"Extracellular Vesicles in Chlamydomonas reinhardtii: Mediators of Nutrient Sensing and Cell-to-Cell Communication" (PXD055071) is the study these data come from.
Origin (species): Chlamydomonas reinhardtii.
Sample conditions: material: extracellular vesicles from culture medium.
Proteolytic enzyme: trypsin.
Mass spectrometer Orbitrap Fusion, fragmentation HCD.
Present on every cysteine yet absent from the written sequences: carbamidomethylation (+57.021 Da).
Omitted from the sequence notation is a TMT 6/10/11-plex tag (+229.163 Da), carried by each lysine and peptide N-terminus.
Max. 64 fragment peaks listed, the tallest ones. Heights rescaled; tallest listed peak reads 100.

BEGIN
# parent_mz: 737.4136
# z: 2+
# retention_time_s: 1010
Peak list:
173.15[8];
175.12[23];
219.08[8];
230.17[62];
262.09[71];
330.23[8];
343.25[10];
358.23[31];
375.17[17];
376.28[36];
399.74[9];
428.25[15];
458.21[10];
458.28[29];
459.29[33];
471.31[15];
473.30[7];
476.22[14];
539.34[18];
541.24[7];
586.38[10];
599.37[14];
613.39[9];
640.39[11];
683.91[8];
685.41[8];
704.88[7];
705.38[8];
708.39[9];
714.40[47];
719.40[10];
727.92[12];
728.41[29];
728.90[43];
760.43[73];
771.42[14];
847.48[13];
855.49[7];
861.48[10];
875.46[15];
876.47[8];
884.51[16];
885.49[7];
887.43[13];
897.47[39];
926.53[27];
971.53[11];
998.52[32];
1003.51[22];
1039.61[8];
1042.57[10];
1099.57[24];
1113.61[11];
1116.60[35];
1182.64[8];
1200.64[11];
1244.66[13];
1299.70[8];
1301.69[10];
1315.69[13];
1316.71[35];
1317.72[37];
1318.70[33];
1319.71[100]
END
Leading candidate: QLQDGLSAASVR 99%
Molecular formula: C59[13C]4H109N18[15N]O21
Protein: Putative sphingomylinase (SM, Q0ZAI8)
Protein's organism: Chlamydomonas reinhardtii
Order taken from the database: none
Interpreted peaks: 175.12 is y(1); 230.17 is whole tag; 330.23 is a(1); 358.23 is b(1); 471.31 is b(2); 599.37 is b(3); 714.40 is b(4); 728.41 is precursor-H2O++; 728.90 is precursor-NH3++; 760.43 is y(8); 771.42 is b(5); 875.46 is y(9); 884.51 is b(6); 971.53 is b(7); 1003.51 is y(10); 1042.57 is b(8); 1099.57 is y(11)-NH3; 1113.61 is b(9); 1116.60 is y(11); 1182.64 is b(10)-H2O; 1200.64 is b(10); 1299.70 is b(11)